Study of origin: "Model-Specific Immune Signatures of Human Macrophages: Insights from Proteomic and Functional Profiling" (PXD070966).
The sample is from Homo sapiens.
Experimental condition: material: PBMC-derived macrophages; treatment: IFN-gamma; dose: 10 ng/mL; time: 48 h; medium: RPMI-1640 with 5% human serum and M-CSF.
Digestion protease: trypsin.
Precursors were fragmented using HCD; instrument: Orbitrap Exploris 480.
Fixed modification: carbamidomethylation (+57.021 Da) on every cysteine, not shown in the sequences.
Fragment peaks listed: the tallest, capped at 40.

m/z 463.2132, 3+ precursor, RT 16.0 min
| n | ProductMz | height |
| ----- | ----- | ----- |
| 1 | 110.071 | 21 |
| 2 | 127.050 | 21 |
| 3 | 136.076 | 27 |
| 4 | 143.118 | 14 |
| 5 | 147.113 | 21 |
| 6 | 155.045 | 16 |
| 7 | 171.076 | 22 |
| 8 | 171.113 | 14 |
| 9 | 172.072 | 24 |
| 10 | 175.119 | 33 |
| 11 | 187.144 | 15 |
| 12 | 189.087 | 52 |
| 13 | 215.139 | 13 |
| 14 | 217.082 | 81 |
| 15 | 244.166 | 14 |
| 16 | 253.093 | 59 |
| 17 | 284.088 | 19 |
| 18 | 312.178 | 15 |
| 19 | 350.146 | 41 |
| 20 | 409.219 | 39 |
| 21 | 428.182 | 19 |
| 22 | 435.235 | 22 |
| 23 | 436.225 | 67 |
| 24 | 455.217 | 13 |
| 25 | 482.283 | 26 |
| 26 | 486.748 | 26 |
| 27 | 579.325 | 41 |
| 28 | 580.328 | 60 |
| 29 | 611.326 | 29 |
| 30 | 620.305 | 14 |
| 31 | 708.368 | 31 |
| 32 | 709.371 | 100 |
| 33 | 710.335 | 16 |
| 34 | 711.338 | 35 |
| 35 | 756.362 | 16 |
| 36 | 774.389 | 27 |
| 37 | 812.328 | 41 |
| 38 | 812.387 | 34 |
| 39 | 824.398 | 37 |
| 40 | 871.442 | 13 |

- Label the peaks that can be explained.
  175.119 y1 +R, 312.178 y2 +H, 482.283 y4 +AV, 611.326 y5 +E, 774.389 y6 +Y, 871.442 y7 +P, 436.225 y7^2, 486.748 y8^2 +T, 172.072 b2 +GN, 155.045 b2-17, 284.088 b3-17, 110.071 imm H, 136.076 imm Y

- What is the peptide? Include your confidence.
  GNEDTPYEAVHR
Confidence: very high
Competing matches: none found